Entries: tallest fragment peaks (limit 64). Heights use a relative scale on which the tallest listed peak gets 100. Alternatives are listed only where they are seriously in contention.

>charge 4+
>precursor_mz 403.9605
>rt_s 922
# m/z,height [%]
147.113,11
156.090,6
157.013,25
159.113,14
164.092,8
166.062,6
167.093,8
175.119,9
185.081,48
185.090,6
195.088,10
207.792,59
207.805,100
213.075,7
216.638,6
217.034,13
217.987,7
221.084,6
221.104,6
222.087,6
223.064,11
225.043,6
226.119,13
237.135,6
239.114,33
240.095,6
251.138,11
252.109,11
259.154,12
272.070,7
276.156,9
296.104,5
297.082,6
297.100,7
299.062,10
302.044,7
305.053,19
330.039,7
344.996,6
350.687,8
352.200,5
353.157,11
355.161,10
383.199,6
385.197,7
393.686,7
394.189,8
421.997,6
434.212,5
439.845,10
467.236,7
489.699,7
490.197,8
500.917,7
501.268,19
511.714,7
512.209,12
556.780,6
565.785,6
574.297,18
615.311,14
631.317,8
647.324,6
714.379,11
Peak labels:
y1: 147.113
y2: 276.156
y4: 501.268
y4(2+): 251.138
y5: 615.311
y6: 714.379
y10(2+): 574.297
y10(3+): 383.199
y11(2+): 631.317
b3: 352.200
b10(2+): 556.780
y10-NH3(2+): 565.785
Potential peptides:
* ITHNPQAHVNPQEK	99%
Chemical formula: C69H109N23O22; Calculated mass: 1611.8118 Da; Intensity explained: 16%; Neutral mass: 1611.813 Da; Order not shown by the fragments: I1-H3, P5-H8, P11-Q12

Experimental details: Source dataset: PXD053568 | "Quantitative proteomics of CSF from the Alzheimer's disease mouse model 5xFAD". Species sampled: Mus musculus. The study tests how amyloid pathology in the 5xFAD Alzheimer's disease mouse model changes the cerebrospinal fluid proteome, using an improved CSF collection method. CSF from 7-month-old 5xFAD mice and wild-type littermates (n = 5 each) was analysed by label-free LC-MS/MS with both data-dependent and data-independent acquisition. The sample: material: cerebrospinal fluid. enzyme=trypsin. Instrument: Q Exactive HF, HCD.